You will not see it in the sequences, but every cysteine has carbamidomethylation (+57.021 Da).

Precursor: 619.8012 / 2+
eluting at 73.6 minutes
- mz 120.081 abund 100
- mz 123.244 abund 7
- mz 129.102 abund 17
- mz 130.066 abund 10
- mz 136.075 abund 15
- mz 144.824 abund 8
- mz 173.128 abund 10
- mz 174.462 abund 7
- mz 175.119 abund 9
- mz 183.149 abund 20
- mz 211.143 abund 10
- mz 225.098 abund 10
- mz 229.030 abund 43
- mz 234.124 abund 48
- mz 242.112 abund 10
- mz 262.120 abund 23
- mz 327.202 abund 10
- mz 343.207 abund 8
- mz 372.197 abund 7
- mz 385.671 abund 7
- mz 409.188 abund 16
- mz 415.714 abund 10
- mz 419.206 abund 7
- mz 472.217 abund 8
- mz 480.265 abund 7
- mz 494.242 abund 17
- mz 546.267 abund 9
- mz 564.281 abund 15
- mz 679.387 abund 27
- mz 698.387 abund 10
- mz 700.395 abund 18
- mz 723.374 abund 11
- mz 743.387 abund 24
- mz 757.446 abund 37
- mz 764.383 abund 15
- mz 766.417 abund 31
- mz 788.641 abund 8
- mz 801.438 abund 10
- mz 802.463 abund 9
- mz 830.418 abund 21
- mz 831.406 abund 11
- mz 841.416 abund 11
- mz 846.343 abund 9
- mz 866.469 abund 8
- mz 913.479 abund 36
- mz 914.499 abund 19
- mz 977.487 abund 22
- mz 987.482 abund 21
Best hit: NFFSPLNPM(ox)R
Conf.: 0.85
Close rivals: NFFSPLNP(ox)MR, probability 0.10
Same sequence; the site is what is uncertain.
Modified residues: oxidation on M9 | Molecular formula: C56H83N15O15S | Precursor error: -2.8 ppm | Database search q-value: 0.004 | Source protein: Heterogeneous nuclear ribonucleoprotein H2 (HNRNPH2, P55795) | Location: 307-316 | Organism: Homo sapiens | Specificity: one end was not made by the enzyme
Assignments, taking the likeliest candidate: 175.119 is y1, 419.206 is y3, 743.387 is y6, 372.197 is y6(2+), 830.418 is y7, 415.714 is y7(2+), 977.487 is y8, 262.120 is b2, 409.188 is b3, 679.387 is y6-CH4SO, 766.417 is y7-CH4SO, 234.124 is a2, 120.081 is Imm-F

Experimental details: The origin of the sample is Homo sapiens. The sample: material: frontal cortex; clinical group: Alzheimer's disease. The protease here was trypsin. Mass spectrometer: Orbitrap Eclipse. Fragmentation method: HCD.